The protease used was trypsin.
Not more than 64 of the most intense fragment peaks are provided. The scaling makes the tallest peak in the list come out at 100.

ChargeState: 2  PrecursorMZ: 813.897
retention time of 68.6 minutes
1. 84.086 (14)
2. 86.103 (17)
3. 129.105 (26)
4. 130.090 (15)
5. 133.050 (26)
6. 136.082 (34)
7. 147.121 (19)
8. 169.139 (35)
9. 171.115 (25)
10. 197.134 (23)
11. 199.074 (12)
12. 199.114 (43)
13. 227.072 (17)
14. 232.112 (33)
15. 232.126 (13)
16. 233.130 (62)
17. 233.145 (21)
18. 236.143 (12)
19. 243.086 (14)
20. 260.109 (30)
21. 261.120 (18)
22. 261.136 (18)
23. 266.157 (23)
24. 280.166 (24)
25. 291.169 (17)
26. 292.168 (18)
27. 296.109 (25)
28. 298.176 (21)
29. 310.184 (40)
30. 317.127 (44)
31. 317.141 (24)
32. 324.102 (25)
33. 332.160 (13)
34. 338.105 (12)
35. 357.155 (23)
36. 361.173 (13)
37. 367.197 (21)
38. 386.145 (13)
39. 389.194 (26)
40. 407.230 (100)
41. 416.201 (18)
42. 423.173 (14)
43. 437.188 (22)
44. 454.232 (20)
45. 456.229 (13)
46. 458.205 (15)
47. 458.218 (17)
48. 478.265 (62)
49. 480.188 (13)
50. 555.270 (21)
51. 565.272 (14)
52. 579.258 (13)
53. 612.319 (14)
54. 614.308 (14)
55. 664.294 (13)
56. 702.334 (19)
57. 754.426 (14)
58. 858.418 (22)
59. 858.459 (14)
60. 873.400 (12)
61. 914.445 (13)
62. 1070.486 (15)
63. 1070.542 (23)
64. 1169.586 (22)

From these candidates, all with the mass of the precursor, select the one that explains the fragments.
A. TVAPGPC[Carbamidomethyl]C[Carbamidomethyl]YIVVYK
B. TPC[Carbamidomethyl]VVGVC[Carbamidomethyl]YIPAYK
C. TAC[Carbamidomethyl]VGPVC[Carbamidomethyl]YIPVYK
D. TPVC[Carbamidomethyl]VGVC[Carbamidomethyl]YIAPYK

D fits best.

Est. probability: 0.99
Matched peaks: 310.184: y2, 407.230: y3, 478.265: y4, 754.426: y6, 914.445: y7, 1070.542: y9, 1169.586: y10, 199.114: b2, 298.176: b3, 458.205: b4, 614.308: b6, 873.400: b8, 129.105: y1-H2O, 130.090: y1-NH3, 292.168: y2-H2O, 280.166: b3-H2O, 171.115: a2, 317.127: internal C[Carbamidomethyl]VG, 332.160: internal APY, 357.155: internal PVC[Carbamidomethyl], 416.201: internal VC[Carbamidomethyl]VG, 423.173: internal VC[Carbamidomethyl]Y, 437.188: internal C[Carbamidomethyl]YI, 456.229: internal PVC[Carbamidomethyl]V, 480.188: internal GVC[Carbamidomethyl]Y, 612.319: internal PVC[Carbamidomethyl]VGV